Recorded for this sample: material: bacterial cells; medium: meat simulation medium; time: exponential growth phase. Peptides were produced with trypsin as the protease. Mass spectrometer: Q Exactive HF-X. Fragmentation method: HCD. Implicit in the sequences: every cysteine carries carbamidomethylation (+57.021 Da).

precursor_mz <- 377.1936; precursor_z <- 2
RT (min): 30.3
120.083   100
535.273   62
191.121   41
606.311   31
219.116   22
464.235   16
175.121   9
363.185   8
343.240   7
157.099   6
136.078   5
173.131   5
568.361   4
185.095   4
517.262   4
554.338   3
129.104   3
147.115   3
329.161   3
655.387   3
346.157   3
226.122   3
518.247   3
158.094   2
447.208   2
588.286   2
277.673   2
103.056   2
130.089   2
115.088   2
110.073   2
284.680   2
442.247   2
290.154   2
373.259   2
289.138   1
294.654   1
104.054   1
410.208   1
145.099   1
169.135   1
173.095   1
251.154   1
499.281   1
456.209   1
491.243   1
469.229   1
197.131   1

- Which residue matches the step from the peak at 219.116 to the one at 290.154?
  Difference 71.038, in line with alanine (A) (residue mass 71.037).

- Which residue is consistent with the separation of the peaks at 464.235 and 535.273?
  Gap of 71.038 observed, consistent with residue mass 71.037 for alanine (A).

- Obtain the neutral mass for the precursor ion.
  A neutral mass of 752.373 Da follows from (m/z − 1.00728) × 2.

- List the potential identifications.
  FAATGMR
Conf.: 0.99
Runners-up: nothing close

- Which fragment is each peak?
  Imm-M at 104.05, Imm-F at 120.08, internal AT-28 at 145.10, y(1)-17 at 158.09, internal AT at 173.10, y(1) at 175.12, a(2) at 191.12, b(2) at 219.12, y(2)-17 at 289.14, b(3) at 290.15, y(6)-18^2 at 294.65, y(3)-17 at 346.16, y(3) at 363.19, y(4)-17 at 447.21, y(4) at 464.24, y(5)-18 at 517.26, y(5)-17 at 518.25, y(5) at 535.27, y(6) at 606.31

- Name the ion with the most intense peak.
  The peak at m/z 120.083 belongs to Imm-F, i.e. the immonium ion of phenylalanine.

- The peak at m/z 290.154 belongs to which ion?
  At m/z 290.154: b(3), corresponding to the first 3 residues (FAA), charge 1+.

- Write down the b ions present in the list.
  b2 and b3.

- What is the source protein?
  DNA translocase FtsK (RAK27_06535, A0AAW9JNW0, Carnobacterium maltaromaticum), residues 530 to 536.